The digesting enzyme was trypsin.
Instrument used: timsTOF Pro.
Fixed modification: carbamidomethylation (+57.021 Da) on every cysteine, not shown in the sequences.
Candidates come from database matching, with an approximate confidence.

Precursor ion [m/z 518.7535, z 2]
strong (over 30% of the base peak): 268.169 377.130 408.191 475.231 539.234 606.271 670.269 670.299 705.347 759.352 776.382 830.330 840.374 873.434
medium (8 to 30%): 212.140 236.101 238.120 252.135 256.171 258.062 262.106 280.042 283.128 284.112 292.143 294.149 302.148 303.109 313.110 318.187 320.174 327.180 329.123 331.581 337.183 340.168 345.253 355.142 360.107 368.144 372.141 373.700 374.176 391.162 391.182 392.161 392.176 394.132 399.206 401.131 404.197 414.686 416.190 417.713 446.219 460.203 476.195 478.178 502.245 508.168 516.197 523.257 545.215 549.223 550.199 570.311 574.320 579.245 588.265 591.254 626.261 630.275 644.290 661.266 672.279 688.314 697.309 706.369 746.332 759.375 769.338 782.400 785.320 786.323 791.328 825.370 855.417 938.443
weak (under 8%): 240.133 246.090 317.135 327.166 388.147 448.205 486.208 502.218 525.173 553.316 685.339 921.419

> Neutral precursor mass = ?
Subtract 1.00728 from the m/z and multiply the result by 2: 1035.492 Da.

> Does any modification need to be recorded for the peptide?
Yes, it has oxidation on M8.

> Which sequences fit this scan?
VPAVMMNM[+15.9949]K (confidence 99%)

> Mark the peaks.
268.169 → b3
294.149 → y2
391.162 → y3-NH3
408.191 → y3
475.231 → y4-CH4SO
539.234 → y4
606.271 → y5-CH4SO
670.269 → y5
769.338 → y6
776.382 → y7-CH4SO
840.374 → y7
873.434 → y8-CH4SO

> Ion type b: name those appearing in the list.
b3.

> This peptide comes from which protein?
Thyroxine-binding globulin (LOC116065880, A0A8C9YIC8, Sander lucioperca), residues 242 to 250.

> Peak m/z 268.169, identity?
Ion: b3. m/z: 268.169. Corresponds to the first 3 residues (VPA), charge 1+.